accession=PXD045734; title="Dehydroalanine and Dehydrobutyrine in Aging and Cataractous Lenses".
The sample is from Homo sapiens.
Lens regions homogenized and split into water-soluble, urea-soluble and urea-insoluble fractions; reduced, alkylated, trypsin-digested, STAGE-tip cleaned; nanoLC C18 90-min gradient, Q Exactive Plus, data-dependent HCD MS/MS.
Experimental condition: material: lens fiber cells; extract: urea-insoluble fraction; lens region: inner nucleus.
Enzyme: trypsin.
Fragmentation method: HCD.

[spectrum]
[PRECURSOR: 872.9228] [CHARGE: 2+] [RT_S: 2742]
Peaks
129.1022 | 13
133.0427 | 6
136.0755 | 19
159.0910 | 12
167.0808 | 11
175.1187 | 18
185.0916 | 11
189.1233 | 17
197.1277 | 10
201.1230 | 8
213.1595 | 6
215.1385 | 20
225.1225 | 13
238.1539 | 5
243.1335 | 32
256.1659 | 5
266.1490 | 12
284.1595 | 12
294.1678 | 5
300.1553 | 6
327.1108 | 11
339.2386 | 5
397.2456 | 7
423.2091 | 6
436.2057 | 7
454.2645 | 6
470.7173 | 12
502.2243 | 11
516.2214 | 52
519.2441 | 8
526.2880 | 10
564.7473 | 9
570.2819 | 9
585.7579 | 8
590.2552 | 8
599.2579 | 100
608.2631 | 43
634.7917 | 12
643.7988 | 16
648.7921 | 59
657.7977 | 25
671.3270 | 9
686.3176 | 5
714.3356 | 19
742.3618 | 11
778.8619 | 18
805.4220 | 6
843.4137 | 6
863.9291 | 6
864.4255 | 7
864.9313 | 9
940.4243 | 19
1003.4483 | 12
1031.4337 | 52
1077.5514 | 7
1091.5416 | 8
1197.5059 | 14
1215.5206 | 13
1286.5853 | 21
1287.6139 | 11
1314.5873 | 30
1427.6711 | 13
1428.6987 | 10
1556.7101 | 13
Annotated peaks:
b10-H2O 2+	599.2579
b11-H2O 2+	648.7921
b8	1031.4337
b8 2+	516.2214
b10 2+	608.2631
LE internal	243.1335
b11	1314.5873
b11 2+	657.7977
a11	1286.5853
LE-CO internal	215.1385
b12 2+	714.3356
b13 2+	778.8619
y2	189.1233
b10-H2O	1197.5059
LE-H2O internal	225.1225
b10	1215.5206
b12	1427.6711
b13	1556.7101
PSV-H2O internal	266.1490
PSV internal	284.1595
b6	742.3618
PS internal	185.0916
PS-H2O internal	167.0808
PSVLE internal	526.2880
b5	671.3270
b9 2+	564.7473
b4	570.2819
PSVL internal	397.2456
b7 2+	436.2057
y3-H2O	300.1553
VL internal	213.1595
b3	423.2091
C(cam) immonium	133.0427
b2	294.1678
Possible peptides: {"RHEFTAEC[Carbamidomethyl]PSVLELG": "99%"}
PTMs: carbamidomethylation on C8 | Molecular formula: C75H117N21O25S | Theoretical neutral mass: 1743.8250 Da | Cleavages seen: 12 of 14 | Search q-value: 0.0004 | From protein: Beta-crystallin A4 (CRYBA4, P53673) | Position in protein: 26-40 | Organism: Homo sapiens | Measured neutral mass: 1743.831 Da